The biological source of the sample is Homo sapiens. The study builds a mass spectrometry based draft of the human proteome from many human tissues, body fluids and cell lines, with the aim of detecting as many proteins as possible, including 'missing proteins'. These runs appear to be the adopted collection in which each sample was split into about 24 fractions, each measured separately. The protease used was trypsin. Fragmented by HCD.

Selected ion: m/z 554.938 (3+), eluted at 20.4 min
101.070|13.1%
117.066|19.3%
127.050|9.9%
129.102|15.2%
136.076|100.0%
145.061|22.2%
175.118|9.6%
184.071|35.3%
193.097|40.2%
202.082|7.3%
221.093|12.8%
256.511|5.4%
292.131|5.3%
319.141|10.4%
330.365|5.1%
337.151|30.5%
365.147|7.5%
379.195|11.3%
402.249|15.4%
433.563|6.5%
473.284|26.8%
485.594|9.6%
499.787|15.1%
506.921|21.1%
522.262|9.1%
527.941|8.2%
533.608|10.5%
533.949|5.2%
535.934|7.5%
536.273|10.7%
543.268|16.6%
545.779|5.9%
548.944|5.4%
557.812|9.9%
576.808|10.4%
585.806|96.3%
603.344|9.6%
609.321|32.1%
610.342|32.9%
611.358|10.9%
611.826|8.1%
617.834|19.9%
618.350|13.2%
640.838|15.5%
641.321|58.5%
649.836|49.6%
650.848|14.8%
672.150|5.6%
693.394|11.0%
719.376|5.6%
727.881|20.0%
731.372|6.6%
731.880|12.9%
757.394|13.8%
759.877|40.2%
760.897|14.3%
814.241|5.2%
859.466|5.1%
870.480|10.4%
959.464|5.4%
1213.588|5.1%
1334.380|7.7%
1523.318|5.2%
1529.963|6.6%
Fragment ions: 175.118 y1 +R, 402.249 y3 +IN, 473.284 y4 +A, 610.342 y5 +H, 379.195 y6++ +M(ox), 499.787 y8++ +KI, 585.806 y10++ +GD, 649.836 y11++ +Q, 731.372 y12++ +Y, 759.877 y13++ +G, 506.921 y13+++, 535.934 y14+++ +S, 145.061 b2 +GS, 202.082 b3 +G, 365.147 b4 +Y, 576.808 y10-H2O++, 617.834 y11-CH4SO++, 640.838 y11-H2O++, 641.321 y11-NH3++, 727.881 y13-CH4SO++, 127.050 b2-H2O, 184.071 b3-H2O, 117.066 a2, 337.151 a4, 533.608 parent-CH4SO+++, 193.097 int. GY-CO, 221.093 int. GY, 292.131 int. YQ, 101.070 immonium Q, 136.076 immonium Y, 536.273 y14+++ iso1
First choice: GSGYQGDKIM(ox)HAINR (confidence 99%)
Modifications: oxidation on M10 | Protein's organism: Homo sapiens | Order not shown by the fragments: G6-D7, K8-I9, I13-N14